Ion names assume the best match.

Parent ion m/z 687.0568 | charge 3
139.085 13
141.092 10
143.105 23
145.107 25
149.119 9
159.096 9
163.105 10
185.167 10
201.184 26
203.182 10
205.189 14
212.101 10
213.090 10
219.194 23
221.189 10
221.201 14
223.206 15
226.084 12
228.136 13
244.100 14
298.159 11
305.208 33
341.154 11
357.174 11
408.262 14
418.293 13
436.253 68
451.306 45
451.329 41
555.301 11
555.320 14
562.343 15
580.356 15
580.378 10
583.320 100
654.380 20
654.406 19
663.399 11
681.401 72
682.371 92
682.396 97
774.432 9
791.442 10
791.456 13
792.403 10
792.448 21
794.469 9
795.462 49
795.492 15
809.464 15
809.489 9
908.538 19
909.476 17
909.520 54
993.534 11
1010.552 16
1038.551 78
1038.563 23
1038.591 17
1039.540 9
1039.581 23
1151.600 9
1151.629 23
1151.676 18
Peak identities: 580.36 -> y2; 681.40 -> y3; 809.46 -> y4; 908.54 -> y5; 436.25 -> b1; 583.32 -> b2; 682.40 -> b3; 795.46 -> b4; 909.52 -> b5; 1038.56 -> b6; 1151.63 -> b7; 562.34 -> y2-H2O; 663.40 -> y3-H2O; 791.46 -> y4-H2O; 792.45 -> y4-NH3; 408.26 -> a1; 555.32 -> a2; 654.41 -> a3; 228.14 -> int. LN; 357.17 -> int. LNE
First choice: [iTRAQ8plex]-MFVLNELVQTEK[iTRAQ8plex], probability 99%
Modified residues: an iTRAQ 8-plex tag on the N-terminus and an iTRAQ 8-plex tag on K12; Molecular formula: C79[13C]14H155N21[15N]2O26S; Calculated mass: 2058.1645 Da; Cleavages seen: 10 of 11; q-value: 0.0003; Source protein: non-specific serine/threonine protein kinase (KALRN, A0ABI7ZB44); Position in protein: 1931-1942; Organism: Felis catus; Precursor neutral mass: 2058.149 Da; Order taken from the database: E11-K12

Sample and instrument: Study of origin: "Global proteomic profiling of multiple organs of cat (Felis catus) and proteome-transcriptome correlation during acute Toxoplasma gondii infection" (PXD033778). Biological source: Felis catus. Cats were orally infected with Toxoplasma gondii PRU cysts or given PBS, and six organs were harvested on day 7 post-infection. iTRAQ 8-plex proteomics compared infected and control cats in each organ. Recorded for this sample: time: 7 days post-infection. Protein digestion was performed with trypsin. The mass spectrometer used for acquisition was TripleTOF 5600.